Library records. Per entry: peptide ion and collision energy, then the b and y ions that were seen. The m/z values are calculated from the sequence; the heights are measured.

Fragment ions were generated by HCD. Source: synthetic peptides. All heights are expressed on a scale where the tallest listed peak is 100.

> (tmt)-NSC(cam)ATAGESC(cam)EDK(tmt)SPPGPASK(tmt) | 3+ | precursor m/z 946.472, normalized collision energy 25
344.213 (rel. int. 5) "b1";
376.276 (rel. int. 5) "y1";
431.245 (rel. int. 5) "b2";
441.766 (rel. int. 39) "y7^2";
463.308 (rel. int. 4) "y2";
591.276 (rel. int. 5) "b3";
631.398 (rel. int. 6) "y4";
662.313 (rel. int. 4) "b4";
663.911 (rel. int. 99) "y9^2";
688.419 (rel. int. 4) "y5";
721.424 (rel. int. 12) "y10^2";
763.361 (rel. int. 7) "b5";
785.472 (rel. int. 7) "y6";
834.398 (rel. int. 7) "b6";
882.525 (rel. int. 49) "y7";
909.477 (rel. int. 21) "y13^2";
934.930 (rel. int. 21) "b13^2";
969.557 (rel. int. 5) "y8";
978.446 (rel. int. 100) "b14^2";
1002.509 (rel. int. 10) "y15^2";
1020.462 (rel. int. 10) "b8";
1026.972 (rel. int. 5) "b15^2";
1038.028 (rel. int. 8) "y16^2";
1088.551 (rel. int. 8) "y17^2";
1104.009 (rel. int. 11) "b17^2";
1124.070 (rel. int. 7) "y18^2";
1188.054 (rel. int. 6) "b19^2";
1204.085 (rel. int. 7) "y19^2";
1247.601 (rel. int. 5) "y20^2";
1396.567 (rel. int. 4) "b11";
1511.594 (rel. int. 29) "b12"

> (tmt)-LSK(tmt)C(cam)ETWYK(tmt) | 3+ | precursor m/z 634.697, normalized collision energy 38
343.254 (rel. int. 46) "b1";
376.276 (rel. int. 100) "y1";
394.276 (rel. int. 17) "b3^2";
430.286 (rel. int. 18) "b2";
474.291 (rel. int. 20) "b4^2";
538.812 (rel. int. 69) "b5^2";
539.339 (rel. int. 96) "y2";
589.336 (rel. int. 61) "b6^2";
682.376 (rel. int. 35) "b7^2";
725.418 (rel. int. 39) "y3";
736.902 (rel. int. 9) "y7^2";
763.908 (rel. int. 16) "b8^2";
780.418 (rel. int. 45) "y8^2";
826.466 (rel. int. 38) "y4";
955.509 (rel. int. 11) "y5";
1076.617 (rel. int. 5) "b5";
1115.539 (rel. int. 13) "y6";
1177.665 (rel. int. 5) "b6"

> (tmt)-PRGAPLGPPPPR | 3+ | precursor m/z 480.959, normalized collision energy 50
175.119 (rel. int. 100) "y1";
233.642 (rel. int. 4) "y4^2";
242.166 (rel. int. 19) "b2^2";
270.676 (rel. int. 10) "b3^2";
272.172 (rel. int. 28) "y2";
306.195 (rel. int. 24) "b4^2";
354.721 (rel. int. 28) "b5^2";
367.221 (rel. int. 5) "y7^2";
369.224 (rel. int. 30) "y3";
411.263 (rel. int. 16) "b6^2";
439.774 (rel. int. 47) "b7^2";
466.277 (rel. int. 37) "y4";
483.324 (rel. int. 4) "b2";
563.330 (rel. int. 9) "y5";
611.383 (rel. int. 11) "b4";
620.352 (rel. int. 11) "y6";
733.436 (rel. int. 4) "y7";
878.541 (rel. int. 7) "b7"

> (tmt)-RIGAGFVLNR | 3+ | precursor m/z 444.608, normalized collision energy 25
175.119 (rel. int. 61) "y1";
193.639 (rel. int. 9) "b1^2";
251.161 (rel. int. 10) "y4^2";
278.692 (rel. int. 7) "b3^2";
289.162 (rel. int. 13) "y2";
314.211 (rel. int. 8) "b4^2";
342.721 (rel. int. 17) "b5^2";
402.246 (rel. int. 83) "y3";
416.256 (rel. int. 32) "b6^2";
465.790 (rel. int. 98) "b7^2";
501.314 (rel. int. 51) "y4";
522.332 (rel. int. 78) "b8^2";
579.353 (rel. int. 100) "b9^2";
648.383 (rel. int. 17) "y5";
705.404 (rel. int. 27) "y6";
776.441 (rel. int. 8) "y7";
833.463 (rel. int. 11) "y8";
930.572 (rel. int. 6) "b7";
946.547 (rel. int. 9) "y9"

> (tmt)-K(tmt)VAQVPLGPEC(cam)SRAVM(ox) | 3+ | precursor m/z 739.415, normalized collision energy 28
166.053 (rel. int. 4) "y1";
294.218 (rel. int. 1) "b1^2";
343.752 (rel. int. 3) "b2^2";
379.270 (rel. int. 7) "b3^2";
443.300 (rel. int. 43) "b4^2";
483.213 (rel. int. 6) "y8^2";
492.834 (rel. int. 100) "b5^2";
511.723 (rel. int. 4) "y9^2";
541.360 (rel. int. 4) "b6^2";
579.292 (rel. int. 1) "y5";
587.428 (rel. int. 1) "b1";
597.902 (rel. int. 20) "b7^2";
616.792 (rel. int. 28) "y11^2";
626.413 (rel. int. 17) "b8^2";
666.326 (rel. int. 2) "y12^2";
757.534 (rel. int. 1) "b3";
885.592 (rel. int. 6) "b4";
965.418 (rel. int. 6) "y8";
984.661 (rel. int. 13) "b5";
1022.439 (rel. int. 9) "y9";
1135.523 (rel. int. 2) "y10";
1194.797 (rel. int. 1) "b7";
1232.576 (rel. int. 17) "y11";
1251.819 (rel. int. 1) "b8"

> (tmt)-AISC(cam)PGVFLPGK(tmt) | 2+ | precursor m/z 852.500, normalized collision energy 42
301.207 (rel. int. 64) "b1";
376.276 (rel. int. 21) "y1";
414.291 (rel. int. 36) "b2";
433.297 (rel. int. 8) "y2";
501.323 (rel. int. 25) "b3";
530.350 (rel. int. 100) "y3";
643.434 (rel. int. 13) "y4";
661.354 (rel. int. 24) "b4";
758.407 (rel. int. 1) "b5";
790.502 (rel. int. 6) "y5";
815.428 (rel. int. 18) "b6";
889.571 (rel. int. 1) "y6";
914.497 (rel. int. 15) "b7";
946.592 (rel. int. 1) "y7";
1043.645 (rel. int. 5) "y8";
1061.565 (rel. int. 10) "b8";
1174.649 (rel. int. 3) "b9"

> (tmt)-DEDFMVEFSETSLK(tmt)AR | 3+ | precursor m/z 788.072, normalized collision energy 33
175.119 (rel. int. 51) "y1";
246.156 (rel. int. 16) "y2";
345.197 (rel. int. 24) "b1";
358.753 (rel. int. 8) "y4^2";
402.269 (rel. int. 15) "y5^2";
452.793 (rel. int. 83) "y6^2";
474.240 (rel. int. 18) "b2";
517.314 (rel. int. 16) "y7^2";
560.830 (rel. int. 17) "y8^2";
589.267 (rel. int. 100) "b3";
603.414 (rel. int. 8) "y3";
634.364 (rel. int. 91) "y9^2";
698.885 (rel. int. 29) "y10^2";
716.498 (rel. int. 11) "y4";
736.335 (rel. int. 71) "b4";
748.420 (rel. int. 27) "y11^2";
803.530 (rel. int. 19) "y5";
813.940 (rel. int. 9) "y12^2";
867.376 (rel. int. 97) "b5";
887.474 (rel. int. 80) "y13^2";
904.578 (rel. int. 20) "y6";
944.987 (rel. int. 13) "y14^2";
966.444 (rel. int. 50) "b6";
1009.509 (rel. int. 22) "y15^2";
1033.620 (rel. int. 24) "y7";
1059.029 (rel. int. 15) "b14^2";
1094.548 (rel. int. 26) "b15^2";
1095.487 (rel. int. 79) "b7";
1120.652 (rel. int. 30) "y8";
1267.721 (rel. int. 19) "y9";
1396.763 (rel. int. 16) "y10"

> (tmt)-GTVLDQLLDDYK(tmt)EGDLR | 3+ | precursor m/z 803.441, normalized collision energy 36
175.119 (rel. int. 14) "y1";
287.192 (rel. int. 3) "b1";
288.203 (rel. int. 100) "y2";
388.239 (rel. int. 7) "b2";
460.251 (rel. int. 6) "y4";
487.308 (rel. int. 14) "b3";
555.311 (rel. int. 24) "y7^2";
589.294 (rel. int. 2) "y5";
600.392 (rel. int. 11) "b4";
612.825 (rel. int. 18) "y8^2";
670.338 (rel. int. 3) "y9^2";
715.419 (rel. int. 36) "b5";
726.880 (rel. int. 2) "y10^2";
783.422 (rel. int. 3) "y11^2";
843.477 (rel. int. 18) "b6";
847.452 (rel. int. 11) "y12^2";
904.965 (rel. int. 2) "y13^2";
910.514 (rel. int. 5) "b12^2";
956.561 (rel. int. 9) "b7";
961.507 (rel. int. 5) "y14^2";
975.035 (rel. int. 6) "b13^2";
1003.546 (rel. int. 2) "b14^2";
1011.041 (rel. int. 1) "y15^2";
1061.059 (rel. int. 61) "b15^2";
1061.565 (rel. int. 64) "y16^2";
1109.615 (rel. int. 5) "y7";
1117.601 (rel. int. 7) "b16^2";
1184.672 (rel. int. 11) "b9";
1224.642 (rel. int. 3) "y8";
1299.699 (rel. int. 12) "b10";
1339.669 (rel. int. 5) "y9";
1452.753 (rel. int. 4) "y10";
1462.763 (rel. int. 2) "b11";
1565.837 (rel. int. 1) "y11"